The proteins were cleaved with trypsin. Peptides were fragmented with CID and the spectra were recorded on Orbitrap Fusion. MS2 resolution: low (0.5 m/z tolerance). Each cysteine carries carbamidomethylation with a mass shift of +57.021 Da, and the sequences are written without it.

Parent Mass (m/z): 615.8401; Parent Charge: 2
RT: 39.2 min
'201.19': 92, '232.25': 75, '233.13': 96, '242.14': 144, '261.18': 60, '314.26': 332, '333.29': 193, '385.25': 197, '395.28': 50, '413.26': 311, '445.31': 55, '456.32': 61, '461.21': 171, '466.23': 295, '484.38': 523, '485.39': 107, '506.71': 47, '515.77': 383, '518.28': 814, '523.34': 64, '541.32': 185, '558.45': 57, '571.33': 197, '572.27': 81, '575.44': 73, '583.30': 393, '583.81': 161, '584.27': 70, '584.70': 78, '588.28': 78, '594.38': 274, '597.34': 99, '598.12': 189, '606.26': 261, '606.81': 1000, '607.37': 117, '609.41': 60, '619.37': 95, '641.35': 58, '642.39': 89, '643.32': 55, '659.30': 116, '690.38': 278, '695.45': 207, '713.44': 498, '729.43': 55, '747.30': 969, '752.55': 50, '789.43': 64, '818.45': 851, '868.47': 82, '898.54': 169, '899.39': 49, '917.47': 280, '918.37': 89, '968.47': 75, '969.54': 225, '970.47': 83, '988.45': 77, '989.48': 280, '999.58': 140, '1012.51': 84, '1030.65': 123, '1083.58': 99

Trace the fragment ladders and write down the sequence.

For the precursor at m/z 615.8401 in charge state 2+, the neutral mass is 1229.666 Da.

We read the y series from the C-terminus, starting from water plus a proton (19.018):
y2 232.25: +213.23 = a gap, perhaps G + R, or N + V
y3 333.29: +101.04 = T
y4 461.21: +127.92 = K/Q
y5 518.28: +57.07 = G
y6 619.37: +101.09 = T
y7 690.38: +71.01 = A
y8 747.30: +56.92 = G
y9 818.45: +71.15 = A
y10 917.47: +99.02 = V
y11 1030.65: +113.18 = L/I
MH+ exceeds the last y ion by 200.02, corresponding to a gap, perhaps A + E, or L/I + S, or T + V

From a start of one proton (1.007), the b ions read from the N-terminal end:
b2 201.19: +200.18 = a gap, perhaps A + E, or L/I + S, or T + V
b3 314.26: +113.07 = L/I
b4 413.26: +99.00 = V
b5 484.38: +71.12 = A
b6 541.32: +56.94 = G
b8 713.44: +172.12 = a gap, perhaps A + T, or D + G
b10 898.54: +185.10 = a gap, perhaps A + N, or G + K/Q
b11 999.58: +101.04 = T
Taking water and the last b ion from MH+ leaves 213.08 = a gap, perhaps G + R, or N + V

Reading, N- to C-terminus: {200.18}LVAGATG(K/Q)T{213.23} (unresolved stretches are given as masses). Any L could be I.

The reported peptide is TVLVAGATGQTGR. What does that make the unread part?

Gap 200.18 -> TV (200.116)
Gap 213.23 -> GR (213.123)
The peptide's calculated mass is 1229.673 Da.

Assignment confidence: 99%
Marked peaks: y2 at 232.25; y3 at 333.29; y4 at 461.21; y5 at 518.28; y6 at 619.37; y7 at 690.38; y8 at 747.30; y9 at 818.45; y10 at 917.47; y11 at 1030.65; y11²⁺ at 515.77; b2 at 201.19; b3 at 314.26; b4 at 413.26; b5 at 484.38; b6 at 541.32; b8 at 713.44; b10 at 898.54; b11 at 999.58; y8-H2O at 729.43; b4-H2O at 395.28; b5-H2O at 466.23; b6-H2O at 523.34; b7-H2O at 594.38; b8-H2O at 695.45; b9-H2O at 752.55; a4 at 385.25; a5 at 456.32; p-H2O²⁺ at 606.81; b5 isotope at 485.39; y10 isotope at 918.37